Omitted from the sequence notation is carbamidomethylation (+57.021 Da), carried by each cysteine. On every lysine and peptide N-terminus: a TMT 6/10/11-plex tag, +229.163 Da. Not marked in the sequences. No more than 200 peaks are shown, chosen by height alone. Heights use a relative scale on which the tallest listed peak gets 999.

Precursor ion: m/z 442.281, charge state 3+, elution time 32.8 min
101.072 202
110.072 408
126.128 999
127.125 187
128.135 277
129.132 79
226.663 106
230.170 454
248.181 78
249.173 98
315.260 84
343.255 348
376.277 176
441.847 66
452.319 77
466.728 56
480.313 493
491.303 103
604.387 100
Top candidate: LHQLLDK
Confidence in the match: 99%
Alternatives: none found
Bond coverage: 5 of 6 | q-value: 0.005 | Order not shown by the fragments: Q3-L4
Marked peaks:
376.277	y1 +K
491.303	y2 +D
604.387	y3 +L
343.255	b1 +L
480.313	b2 +H
315.260	a1
452.319	a2
101.072	imm(Q)
110.072	imm(H)
230.170	tag ion
126.128	tag reporter
127.125	tag reporter
128.135	tag reporter
129.132	tag reporter

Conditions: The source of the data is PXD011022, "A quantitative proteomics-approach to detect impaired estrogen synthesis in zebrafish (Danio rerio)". The biological source of the sample is Danio rerio. Zebrafish were exposed for 21 days to the aromatase inhibitor fadrozole at 0, 0.1, 1 and 10 µg/L in a fish short-term reproduction assay to link aromatase inhibition with reproductive effects. Liver and gonad proteomes of each sex were quantified by TMT-6plex, with the dose groups and replicates pooled into one multiplexed run per tissue. Sample conditions: material: liver; time: 21 days exposure. Digested with trypsin. The instrument was Q Exactive.